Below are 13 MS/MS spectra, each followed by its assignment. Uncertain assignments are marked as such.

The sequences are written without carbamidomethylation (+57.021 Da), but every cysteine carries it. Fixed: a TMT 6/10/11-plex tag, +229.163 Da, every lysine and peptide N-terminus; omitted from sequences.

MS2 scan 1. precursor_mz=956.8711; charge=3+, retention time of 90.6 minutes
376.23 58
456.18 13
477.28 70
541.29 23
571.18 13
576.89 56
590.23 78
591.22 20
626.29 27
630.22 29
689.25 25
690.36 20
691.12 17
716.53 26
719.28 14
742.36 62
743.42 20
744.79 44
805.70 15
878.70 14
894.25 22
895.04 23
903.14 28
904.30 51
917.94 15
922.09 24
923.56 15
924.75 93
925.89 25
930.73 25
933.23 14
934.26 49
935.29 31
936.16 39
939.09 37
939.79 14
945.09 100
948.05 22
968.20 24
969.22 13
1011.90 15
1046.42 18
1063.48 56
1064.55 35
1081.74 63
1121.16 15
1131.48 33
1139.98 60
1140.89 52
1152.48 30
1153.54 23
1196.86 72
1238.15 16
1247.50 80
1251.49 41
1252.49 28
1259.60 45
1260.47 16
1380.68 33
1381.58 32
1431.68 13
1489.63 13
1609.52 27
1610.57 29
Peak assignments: 376.23 y_1 +K, 477.28 y_2 +T, 590.23 y_3 +L, 689.25 y_4 +V, 934.26 y_7 +SSA, 1063.48 y_8 +E, 1259.60 y_10 +PV, 630.22 y_10++, 1431.68 y_12 +N[+0.9840]G, 716.53 y_12++, 744.79 y_13++ +G, 456.18 b_2 +II, 742.36 b_6, 541.29 b_9++ +PEL, 1152.48 b_10 +A, 1251.49 b_11 +V, 626.29 b_11++, 1380.68 b_12 +E, 719.28 b_13++ +G, 805.70 b_15++ +N[+0.9840]G, 1011.90 b_19++, 1139.98 b_22++ +SAV, 1196.86 b_23++ +L, 1247.50 b_24++ +T, 1238.15 b_24-H2O++, 894.25 y_16++ or b_17-H2O++, 968.20 b_18++ or b_8, 1081.74 b_21-H2O++ or b_9, 591.22 y_3 13C, 743.42 b_6 13C, 935.29 y_7 13C, 1064.55 y_8 13C, 1153.54 b_10 13C, 1252.49 b_11 13C, 1260.47 y_10 13C, 1381.58 b_12 13C
Proposed peptides:
#1 IITGGAPELAVEGN[+0.9840]GPVESSAVLTK [very likely, 95%]

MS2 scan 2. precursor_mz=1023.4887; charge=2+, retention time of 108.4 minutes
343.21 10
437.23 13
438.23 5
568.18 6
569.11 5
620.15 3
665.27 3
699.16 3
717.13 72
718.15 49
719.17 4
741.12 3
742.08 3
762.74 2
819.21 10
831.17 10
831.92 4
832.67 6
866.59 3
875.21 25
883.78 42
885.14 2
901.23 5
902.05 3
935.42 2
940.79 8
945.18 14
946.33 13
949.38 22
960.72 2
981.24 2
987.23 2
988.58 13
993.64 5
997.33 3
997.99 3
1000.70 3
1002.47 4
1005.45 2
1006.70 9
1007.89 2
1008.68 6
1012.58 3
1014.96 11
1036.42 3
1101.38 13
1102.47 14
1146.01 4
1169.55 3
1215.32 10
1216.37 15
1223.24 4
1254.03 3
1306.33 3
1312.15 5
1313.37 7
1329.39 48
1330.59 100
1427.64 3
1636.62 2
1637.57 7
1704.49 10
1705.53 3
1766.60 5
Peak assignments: 620.15 y_5, 717.13 y_6 +P, 831.17 y_7 +N, 945.18 y_8 +N, 343.21 b_1 +I, 741.12 b_4 +PDW, 901.23 b_5 +C, 988.58 b_6 +S, 1101.38 b_7 +L, 1215.32 b_8 +N, 1329.39 b_9 +N, 1636.62 b_12 +PPL, 699.16 y_6-H2O, 902.05 b_5 13C
Proposed peptides:
#1 IPDWCSLNNPPLEMM [near certain, 99%]

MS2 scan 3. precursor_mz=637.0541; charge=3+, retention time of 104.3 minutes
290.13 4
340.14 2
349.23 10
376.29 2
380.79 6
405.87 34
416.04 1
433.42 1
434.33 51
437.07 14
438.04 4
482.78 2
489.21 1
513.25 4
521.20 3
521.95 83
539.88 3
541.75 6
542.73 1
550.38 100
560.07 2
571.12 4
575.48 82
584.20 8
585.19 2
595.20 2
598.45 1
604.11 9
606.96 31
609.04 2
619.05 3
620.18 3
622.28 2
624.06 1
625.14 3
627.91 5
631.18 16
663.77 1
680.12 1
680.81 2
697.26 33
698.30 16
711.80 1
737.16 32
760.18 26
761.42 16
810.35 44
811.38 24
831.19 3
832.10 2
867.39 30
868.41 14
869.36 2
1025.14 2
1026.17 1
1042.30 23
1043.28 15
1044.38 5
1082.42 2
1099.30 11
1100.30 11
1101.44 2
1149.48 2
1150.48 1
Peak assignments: 437.07 y_3 +FDR, 760.18 y_6 +PLI, 831.19 y_7 +A, 1042.30 y_9 +PN, 521.95 y_9++, 1099.30 y_10 +G, 550.38 y_10++, 606.96 y_11++ +I, 584.20 b_4, 697.26 b_5 +L, 349.23 b_5++, 867.39 b_7 +IG, 434.33 b_7++, 539.88 b_9++ +PN, 575.48 b_10++ +A, 737.16 b_13++ +PLI, 810.35 b_6 or b_14++, 631.18 precursor-H2O+++, 438.04 y_3 13C, 585.19 b_4 13C, 698.30 b_5 13C, 868.41 b_7 13C, 1043.28 y_9 13C
Proposed peptides:
#1 AVALLIGPNAPLIFDR [near certain, 99%]

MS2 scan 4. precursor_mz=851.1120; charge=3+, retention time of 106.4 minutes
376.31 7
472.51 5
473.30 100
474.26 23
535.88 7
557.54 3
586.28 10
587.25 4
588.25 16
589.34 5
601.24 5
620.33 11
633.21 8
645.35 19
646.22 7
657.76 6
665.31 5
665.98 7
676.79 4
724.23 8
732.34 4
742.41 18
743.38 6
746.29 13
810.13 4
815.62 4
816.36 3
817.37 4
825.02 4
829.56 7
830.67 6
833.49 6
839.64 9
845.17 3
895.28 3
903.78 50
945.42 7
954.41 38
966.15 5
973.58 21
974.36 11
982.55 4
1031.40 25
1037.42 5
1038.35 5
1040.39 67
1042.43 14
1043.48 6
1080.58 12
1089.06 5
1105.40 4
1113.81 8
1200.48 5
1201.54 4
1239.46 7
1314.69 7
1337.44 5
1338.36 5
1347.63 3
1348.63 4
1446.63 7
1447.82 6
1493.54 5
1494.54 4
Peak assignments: 376.31 y_1 +K, 588.25 y_3 +DP, 645.35 y_4 +G, 746.29 y_5 +T, 817.37 y_6 +A, 945.42 y_7 +Q, 1105.40 y_8 +C, 833.49 y_14++, 586.28 b_3 +DQI, 742.41 b_5 +GV, 829.56 b_6 +S, 1042.43 b_9 +GGV, 1113.81 b_10 +A, 1200.48 b_11 +S, 1347.63 b_12 +F, 1446.63 b_13 +V, 903.78 b_16++ +CQA, 954.41 b_17++ +T, 982.55 b_18++ +G, 973.58 b_18-H2O++, 473.30 y_2 or b_2, 1040.39 y_19++ or b_19++, 587.25 b_3 13C, 589.34 y_3 13C, 646.22 y_4 13C, 743.38 b_5 13C, 1043.48 b_9 13C, 1201.54 b_11 13C, 1447.82 b_13 13C
Proposed peptides:
#1 DQIGVSGGVASFVCQATGDPK [near certain, 99%]

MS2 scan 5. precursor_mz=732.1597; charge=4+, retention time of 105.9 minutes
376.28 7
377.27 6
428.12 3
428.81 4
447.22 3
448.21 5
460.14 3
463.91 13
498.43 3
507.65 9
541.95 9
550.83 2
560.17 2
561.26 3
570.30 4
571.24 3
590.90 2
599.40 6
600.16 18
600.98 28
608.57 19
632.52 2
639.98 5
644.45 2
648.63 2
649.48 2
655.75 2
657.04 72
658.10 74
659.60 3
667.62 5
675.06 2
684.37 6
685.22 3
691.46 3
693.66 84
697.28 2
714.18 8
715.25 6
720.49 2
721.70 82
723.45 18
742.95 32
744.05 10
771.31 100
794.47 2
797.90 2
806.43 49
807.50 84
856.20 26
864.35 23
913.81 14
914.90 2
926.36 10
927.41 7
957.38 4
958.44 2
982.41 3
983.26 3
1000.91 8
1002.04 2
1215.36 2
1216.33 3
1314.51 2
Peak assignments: 376.28 y_1 +K, 657.04 y_9++, 721.70 y_10++ +E, 771.31 y_11++ +V, 806.43 y_12++ +A, 856.20 y_13++ +V, 913.81 y_14++ +D, 1000.91 y_16++ +SS, 570.30 b_4, 926.36 b_8, 463.91 b_8++, 507.65 b_9++ +S, 608.57 b_11++ +SD, 658.10 b_12++ +V, 693.66 b_13++ +A, 742.95 b_14++ +V, 807.50 b_15++ +E, 864.35 b_16++ +L, 723.45 y_4-H2O, 927.41 b_8 13C
Proposed peptides:
#1 GGLLGDLASSDVAVELPFTLMHPK [near certain, 99%]

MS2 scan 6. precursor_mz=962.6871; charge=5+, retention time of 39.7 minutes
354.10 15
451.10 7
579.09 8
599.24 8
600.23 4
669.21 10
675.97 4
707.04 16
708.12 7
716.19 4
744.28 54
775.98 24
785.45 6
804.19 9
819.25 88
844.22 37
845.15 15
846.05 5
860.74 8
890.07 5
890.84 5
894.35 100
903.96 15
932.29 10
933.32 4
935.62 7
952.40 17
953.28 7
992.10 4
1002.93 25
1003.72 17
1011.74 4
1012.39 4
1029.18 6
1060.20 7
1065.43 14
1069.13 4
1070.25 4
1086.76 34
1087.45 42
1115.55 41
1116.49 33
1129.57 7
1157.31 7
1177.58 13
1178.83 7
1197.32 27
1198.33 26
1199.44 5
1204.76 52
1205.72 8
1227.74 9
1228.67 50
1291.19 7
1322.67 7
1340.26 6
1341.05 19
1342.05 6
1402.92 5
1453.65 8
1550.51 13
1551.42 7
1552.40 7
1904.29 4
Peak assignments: 1002.93 y_18++, 1115.55 y_20++ +PQ, 744.28 y_20+++, 1227.74 y_22++ +PQ, 819.25 y_22+++, 1341.05 y_24++ +PQ, 894.35 y_24+++, 1453.65 y_26++ +PQ, 1011.74 y_27+++ +Q, 1086.76 y_29+++ +PQ, 1129.57 y_30+++ +Q, 1204.76 y_32+++ +PQ, 716.19 b_4, 844.22 b_5 +Q, 1197.32 b_8 +PQQ, 599.24 b_8++, 1550.51 b_11 +PQQ, 775.98 b_11++, 952.40 b_14++ +PQQ, 1177.58 b_18++, 845.15 b_5 13C, 1551.42 b_11 13C
Proposed peptides:
#1 VMQQQPQQPQQPQQPQPQPQPQPQPQPEHPQPQQQVPGGR as its M+1 isotope [likely, 80%]
#2 anything else [long shot, 20%]

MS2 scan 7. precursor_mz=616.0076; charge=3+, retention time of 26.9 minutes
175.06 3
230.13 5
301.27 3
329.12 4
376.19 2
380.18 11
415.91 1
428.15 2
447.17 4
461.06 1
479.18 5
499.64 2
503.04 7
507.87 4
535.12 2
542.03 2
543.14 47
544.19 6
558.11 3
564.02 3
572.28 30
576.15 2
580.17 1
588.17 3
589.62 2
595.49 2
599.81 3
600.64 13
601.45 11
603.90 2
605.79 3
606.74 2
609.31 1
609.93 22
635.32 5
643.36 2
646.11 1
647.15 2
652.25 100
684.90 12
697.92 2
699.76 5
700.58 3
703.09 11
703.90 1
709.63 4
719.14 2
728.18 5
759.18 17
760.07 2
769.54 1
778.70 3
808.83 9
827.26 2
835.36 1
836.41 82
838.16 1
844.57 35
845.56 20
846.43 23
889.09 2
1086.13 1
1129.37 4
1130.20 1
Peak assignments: 175.06 y_1 +R, 703.09 y_7, 652.25 y_11++, 709.63 y_12++ +N[+0.9840], 759.18 y_13++ +V, 329.12 b_1 +V, 428.15 b_2 +V, 543.14 b_3 +N[+0.9840], 479.18 b_5++ +GK, 507.87 b_6++ +G, 572.28 b_7++ +E, 600.64 b_8++ +G, 684.90 b_10++ +PA, 728.18 b_11++ +S, 778.70 b_12++ +T, 836.41 b_13++ +D, 827.26 b_13-H2O++, 609.93 precursor-H2O+++, 544.19 b_3 13C, 703.90 y_7 13C
Proposed peptides:
#1 VVN[+0.9840]GKGEGPASTDR [near certain, 98%]

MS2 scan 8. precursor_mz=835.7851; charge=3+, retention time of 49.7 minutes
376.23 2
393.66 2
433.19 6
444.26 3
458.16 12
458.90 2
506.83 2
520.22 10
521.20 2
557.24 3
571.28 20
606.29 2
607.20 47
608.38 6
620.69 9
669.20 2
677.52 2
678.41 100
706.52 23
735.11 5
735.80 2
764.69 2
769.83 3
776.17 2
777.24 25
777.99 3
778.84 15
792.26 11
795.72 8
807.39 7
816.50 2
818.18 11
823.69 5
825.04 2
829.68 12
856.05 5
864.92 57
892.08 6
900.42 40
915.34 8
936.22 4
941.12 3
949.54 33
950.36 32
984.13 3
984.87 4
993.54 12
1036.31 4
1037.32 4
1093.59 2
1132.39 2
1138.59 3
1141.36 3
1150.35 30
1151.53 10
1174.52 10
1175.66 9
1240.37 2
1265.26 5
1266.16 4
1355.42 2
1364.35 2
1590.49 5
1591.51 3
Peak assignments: 376.23 y_1 +K, 433.19 y_2 +G, 520.22 y_3 +S, 607.20 y_4 +S, 777.24 y_6 +AV, 949.54 y_8 +GD, 1036.31 y_9 +S, 1093.59 y_10 +G, 1150.35 y_11 +G, 1364.35 y_13 +VN[+0.9840], 1590.49 y_15 +PE, 795.72 y_15++, 393.66 b_3++ +AKQ, 458.16 b_4++ +E, 506.83 b_5++ +P, 1141.36 b_6 +E, 571.28 b_6++, 620.69 b_7++ +V, 1355.42 b_8 +N[+0.9840], 678.41 b_8++, 735.11 b_10++ +GG, 778.84 b_11++ +S, 807.39 b_12++ +G, 864.92 b_13++ +D, 900.42 b_14++ +A, 993.54 b_16++ +VS, 1132.39 y_11-H2O, 769.83 b_11-H2O++, 706.52 y_5 or b_9++, 829.68 precursor-H2O+++, 521.20 y_3 13C, 608.38 y_4 13C, 1151.53 y_11 13C, 1591.51 y_15 13C
Proposed peptides:
#1 AKQEPEVN[+0.9840]GGSGDAVSSGK [near certain, 98%]

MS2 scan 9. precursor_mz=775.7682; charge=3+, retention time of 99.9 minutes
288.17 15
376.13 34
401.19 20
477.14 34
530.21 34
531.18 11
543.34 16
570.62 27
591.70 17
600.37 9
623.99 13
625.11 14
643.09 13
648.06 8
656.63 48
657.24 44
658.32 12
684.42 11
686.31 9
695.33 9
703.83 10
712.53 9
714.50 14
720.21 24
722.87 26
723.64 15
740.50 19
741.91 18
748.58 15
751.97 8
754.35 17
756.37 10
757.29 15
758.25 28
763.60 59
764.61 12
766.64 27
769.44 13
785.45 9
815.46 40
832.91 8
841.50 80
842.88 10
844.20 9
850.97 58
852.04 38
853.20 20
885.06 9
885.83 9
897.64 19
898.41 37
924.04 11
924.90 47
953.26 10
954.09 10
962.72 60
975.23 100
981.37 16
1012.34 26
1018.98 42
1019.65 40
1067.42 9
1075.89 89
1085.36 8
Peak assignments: 288.17 y_2 +LR, 530.21 y_4 +EL, 756.37 y_6 +LI, 1012.34 y_8 +QQ, 684.42 y_11++ +QNI, 1085.36 b_8, 600.37 b_9++ +N, 656.63 b_10++ +I, 841.50 b_13++ +QQL, 898.41 b_14++ +I, 1018.98 b_16++ +EL, 1075.89 b_17++ +L, 1067.42 b_8-H2O, 401.19 y_3 or b_2, 962.72 y_16++ or b_15++, 769.44 precursor-H2O+++, 531.18 y_4 13C
Proposed peptides:
#1 NGLSNQNQNIQQLIELLR as its M+1 isotope [very likely, 90%]

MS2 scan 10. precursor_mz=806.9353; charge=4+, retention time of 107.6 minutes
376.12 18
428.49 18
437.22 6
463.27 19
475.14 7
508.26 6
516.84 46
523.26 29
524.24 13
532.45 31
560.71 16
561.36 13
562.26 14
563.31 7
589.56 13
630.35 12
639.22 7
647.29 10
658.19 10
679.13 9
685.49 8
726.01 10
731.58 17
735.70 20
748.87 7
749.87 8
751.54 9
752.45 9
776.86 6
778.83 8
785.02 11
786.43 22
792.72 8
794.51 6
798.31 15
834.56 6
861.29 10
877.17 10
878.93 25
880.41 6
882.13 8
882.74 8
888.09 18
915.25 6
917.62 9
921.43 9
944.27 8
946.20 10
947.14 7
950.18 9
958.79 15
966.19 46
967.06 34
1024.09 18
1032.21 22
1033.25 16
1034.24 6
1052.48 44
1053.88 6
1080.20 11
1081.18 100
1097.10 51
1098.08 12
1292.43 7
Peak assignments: 376.12 y_1 +K, 463.27 y_2 +S, 562.26 y_3 +V, 861.29 y_13++, 917.62 y_14++ +L, 966.19 y_15++ +P, 1052.48 y_17++ +GD, 630.35 b_4, 877.17 b_6 +SC, 532.45 b_8++ +SV, 1292.43 b_11 +GGD, 563.31 y_3 13C
Proposed peptides:
#1 SVTLSCSVGGDPLPTLYWDVGNLVSK as its M+2 isotope [very likely, 90%]

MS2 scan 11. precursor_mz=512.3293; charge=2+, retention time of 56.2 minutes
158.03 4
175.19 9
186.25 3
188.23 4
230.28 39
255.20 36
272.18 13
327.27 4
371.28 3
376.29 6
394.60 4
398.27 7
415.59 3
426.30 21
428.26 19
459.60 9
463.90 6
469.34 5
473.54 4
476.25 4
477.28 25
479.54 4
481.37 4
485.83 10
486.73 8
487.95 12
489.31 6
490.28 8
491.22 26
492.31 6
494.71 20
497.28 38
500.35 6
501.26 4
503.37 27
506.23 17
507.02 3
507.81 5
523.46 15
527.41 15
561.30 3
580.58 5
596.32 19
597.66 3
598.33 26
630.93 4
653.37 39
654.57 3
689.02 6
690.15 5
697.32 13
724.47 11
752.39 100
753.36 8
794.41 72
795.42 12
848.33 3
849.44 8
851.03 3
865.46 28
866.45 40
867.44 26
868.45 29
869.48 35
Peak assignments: 175.19 y_1 +R, 272.18 y_2 +P, 371.28 y_3 +V, 428.26 y_4 +G, 527.41 y_5 +V, 598.33 y_6 +A, 697.32 y_7 +V, 327.27 b_1 +P, 426.30 b_2 +V, 497.28 b_3 +A, 596.32 b_4 +V, 653.37 b_5 +G, 752.39 b_6 +V, 849.44 b_7 +P, 158.03 y_1-NH3, 398.27 a_2, 469.34 a_3, 724.47 a_6, 503.37 precursor-H2O++, 654.57 b_5 13C, 753.36 b_6 13C
Proposed peptides:
#1 PVAVGVPR [near certain, 99%]

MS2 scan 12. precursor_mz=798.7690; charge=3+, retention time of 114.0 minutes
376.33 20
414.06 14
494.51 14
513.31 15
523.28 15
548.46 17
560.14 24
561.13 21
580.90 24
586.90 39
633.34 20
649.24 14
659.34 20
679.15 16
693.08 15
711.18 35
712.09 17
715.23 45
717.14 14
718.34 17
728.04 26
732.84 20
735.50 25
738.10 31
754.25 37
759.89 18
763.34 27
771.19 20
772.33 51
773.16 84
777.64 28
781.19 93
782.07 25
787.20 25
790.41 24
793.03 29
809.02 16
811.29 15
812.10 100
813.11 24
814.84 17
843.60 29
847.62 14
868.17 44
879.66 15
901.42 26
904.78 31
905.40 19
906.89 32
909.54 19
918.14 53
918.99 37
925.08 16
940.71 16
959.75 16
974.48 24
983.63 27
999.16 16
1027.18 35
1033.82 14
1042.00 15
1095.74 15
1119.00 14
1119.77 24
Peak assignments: nothing assigned
Proposed peptides: unidentified

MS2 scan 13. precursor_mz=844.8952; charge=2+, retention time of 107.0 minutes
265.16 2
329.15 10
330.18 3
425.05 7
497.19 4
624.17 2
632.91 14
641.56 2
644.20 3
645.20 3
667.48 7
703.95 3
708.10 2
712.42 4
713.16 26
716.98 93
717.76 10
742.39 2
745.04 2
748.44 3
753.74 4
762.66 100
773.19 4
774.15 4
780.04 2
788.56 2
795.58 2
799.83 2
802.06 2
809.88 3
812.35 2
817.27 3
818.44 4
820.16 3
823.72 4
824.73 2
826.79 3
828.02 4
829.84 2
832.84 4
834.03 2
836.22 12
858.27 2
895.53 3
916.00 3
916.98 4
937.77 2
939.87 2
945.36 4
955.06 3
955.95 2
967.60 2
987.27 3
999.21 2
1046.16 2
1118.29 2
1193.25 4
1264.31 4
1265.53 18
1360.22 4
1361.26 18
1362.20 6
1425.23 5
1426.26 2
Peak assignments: 265.16 y_2 +VF, 425.05 y_3 +C, 329.15 b_1 +V, 497.19 b_3 +PA, 644.20 b_4 +F, 773.19 b_5 +E, 945.36 b_7 +GD, 1264.31 b_10 +DGF, 812.35 b_6-H2O
Proposed peptides:
#1 VPAFEGDDGFCVF [very likely, 85%]
#2 anything else [long shot, 15%]

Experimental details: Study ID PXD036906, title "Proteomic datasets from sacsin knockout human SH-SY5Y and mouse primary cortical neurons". Material from Mus musculus was analysed. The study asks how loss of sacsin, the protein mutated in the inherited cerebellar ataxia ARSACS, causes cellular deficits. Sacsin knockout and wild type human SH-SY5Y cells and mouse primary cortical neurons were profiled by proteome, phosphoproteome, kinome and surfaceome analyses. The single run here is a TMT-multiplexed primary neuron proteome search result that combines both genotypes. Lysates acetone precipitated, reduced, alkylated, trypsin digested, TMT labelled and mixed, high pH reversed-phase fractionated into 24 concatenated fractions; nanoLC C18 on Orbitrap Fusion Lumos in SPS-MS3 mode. The proteins were cleaved with trypsin. For these spectra the fragmentation method was CID. Fragment tolerance: 0.5 m/z.